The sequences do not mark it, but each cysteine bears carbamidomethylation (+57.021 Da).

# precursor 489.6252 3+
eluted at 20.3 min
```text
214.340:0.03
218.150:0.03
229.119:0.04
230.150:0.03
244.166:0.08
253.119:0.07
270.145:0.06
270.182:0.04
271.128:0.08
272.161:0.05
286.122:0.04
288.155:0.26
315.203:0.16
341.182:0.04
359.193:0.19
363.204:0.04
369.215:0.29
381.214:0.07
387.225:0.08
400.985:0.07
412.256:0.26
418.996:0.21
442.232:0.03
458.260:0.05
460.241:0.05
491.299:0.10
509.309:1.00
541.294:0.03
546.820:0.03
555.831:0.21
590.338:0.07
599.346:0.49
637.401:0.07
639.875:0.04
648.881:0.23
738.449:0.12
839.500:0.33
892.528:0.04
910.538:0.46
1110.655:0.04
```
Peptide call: AVVSK(lac)ATTKPPPAK (0.90)
PTMs: lactylation on K5
Calculated monoisotopic mass: 1465.8504 Da
Share of listed intensity explained: 86%
Cleavages seen: 11 of 13
Protein match: Nucleolar and coiled-body phosphoprotein 1 (NOLC1, Q14978)
Measured neutral mass: 1465.854 Da
Residues whose order the peaks leave open: A1-V2, A13-K14
Explained peaks: 218.15: y2, 230.15: TK internal, 244.17: K(lac)A-28 internal, 270.15: SK(lac)-18 internal, 270.18: b3, 272.16: K(lac)A internal, 288.16: SK(lac) internal, 315.20: y3, 341.18: SK(lac)A-18 internal, 359.19: SK(lac)A internal, 363.20: PPPA internal, 369.22: VSK(lac)-18 internal, 387.23: VSK(lac) internal, 412.26: y4, 458.26: VSK(lac)A internal, 460.24: SK(lac)AT internal, 509.31: y5, 546.82: y10-18^2+, 555.83: y10^2+, 590.34: y11-18^2+, 599.35: y11^2+, 637.40: y6, 639.88: y12-18^2+, 648.88: y12^2+, 738.45: y7, 839.50: y8, 892.53: y9-18, 910.54: y9, 1110.66: y10

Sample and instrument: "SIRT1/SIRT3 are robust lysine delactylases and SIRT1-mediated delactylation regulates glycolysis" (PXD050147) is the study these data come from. Source species: Homo sapiens. The sample: strain: HepG2; material: cells; health: hepatoblastoma; genotype: wild type; extract: lysine lactylation peptide enrichment (pan anti-Kla). Cleaved with trypsin. Acquisition: HCD on Q Exactive HF.